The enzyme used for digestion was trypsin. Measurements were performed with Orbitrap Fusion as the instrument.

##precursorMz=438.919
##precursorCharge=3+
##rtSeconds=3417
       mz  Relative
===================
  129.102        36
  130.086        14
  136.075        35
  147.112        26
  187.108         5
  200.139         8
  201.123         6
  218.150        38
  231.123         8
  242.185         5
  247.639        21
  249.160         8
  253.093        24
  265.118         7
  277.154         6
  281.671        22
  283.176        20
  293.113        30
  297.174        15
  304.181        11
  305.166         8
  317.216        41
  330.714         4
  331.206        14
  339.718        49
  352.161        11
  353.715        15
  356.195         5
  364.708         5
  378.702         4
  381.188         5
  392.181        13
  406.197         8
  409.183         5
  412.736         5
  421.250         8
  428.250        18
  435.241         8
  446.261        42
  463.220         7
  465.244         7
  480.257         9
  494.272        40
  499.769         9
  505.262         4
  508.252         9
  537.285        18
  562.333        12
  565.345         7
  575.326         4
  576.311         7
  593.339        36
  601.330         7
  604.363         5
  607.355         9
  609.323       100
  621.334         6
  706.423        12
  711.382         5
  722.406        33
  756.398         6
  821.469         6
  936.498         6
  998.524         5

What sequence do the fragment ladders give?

From precursor m/z 438.919 and charge 3+, the neutral mass comes to 1313.735 Da.

From a start of water plus a proton (19.018), the y ions read from the C-terminal end:
y1 147.112: +128.094 = K
y2 218.150: +71.038 = A
y3 317.216: +99.066 = V
y4 446.261: +129.045 = E
y5 609.323: +163.062 = Y
y6 722.406: +113.083 = L/I
y7 821.469: +99.063 = V
y8 936.498: +115.029 = D
Last y ion to MH+: 378.24 = a gap (residues unknown)

b ladder from the N-terminus, baseline proton = 1.007:
b2 242.185: +241.178 = maybe K + L/I; order not shown
b4 494.272: +252.087 = maybe D + H; order not shown
b5 593.339: +99.067 = V
b6 706.423: +113.084 = L/I
b8 998.524: +292.101 = maybe E + Y; order not shown
Subtracting water and the last b ion from MH+: 298.21 = a gap (residues unknown)

From b 242.185, y 936.498 and the neutral mass: 137.07 = H

Combined: (241.178 Da)HDVLYEVAK. These steps give only the mass of each gap. L stands for leucine or isoleucine, which have the same mass.

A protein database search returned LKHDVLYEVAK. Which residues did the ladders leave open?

241.178 = LK (calculated 241.179)
Whole peptide: calculated 1313.734 Da, measured 1313.735.

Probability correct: 99%
Assigned peaks: 129.102 y1-H2O, 130.086 y1-NH3, 136.075 imm(Y), 147.112 y1, 200.139 y2-H2O, 201.123 y2-NH3, 218.150 y2, 242.185 b2, 247.639 b4++, 249.160 internal LY-CO, 253.093 internal HD, 265.118 internal YE-CO, 277.154 internal LY, 293.113 internal YE, 297.174 b5++, 305.166 y5++, 317.216 y3, 352.161 internal HDV, 353.715 b6++, 381.188 internal KHD, 392.181 internal YEV, 406.197 internal LYE, 428.250 y4-H2O, 446.261 y4, 463.220 internal YEVA, 465.244 internal HDVL, 480.257 internal KHDV, 494.272 b4, 499.769 b8++, 505.262 internal VLYE, 537.285 y9++, 565.345 a5, 575.326 b5-H2O, 576.311 b5-NH3, 593.339 b5, 601.330 y10++, 609.323 y5, 706.423 b6, 722.406 y6, 821.469 y7, 936.498 y8, 998.524 b8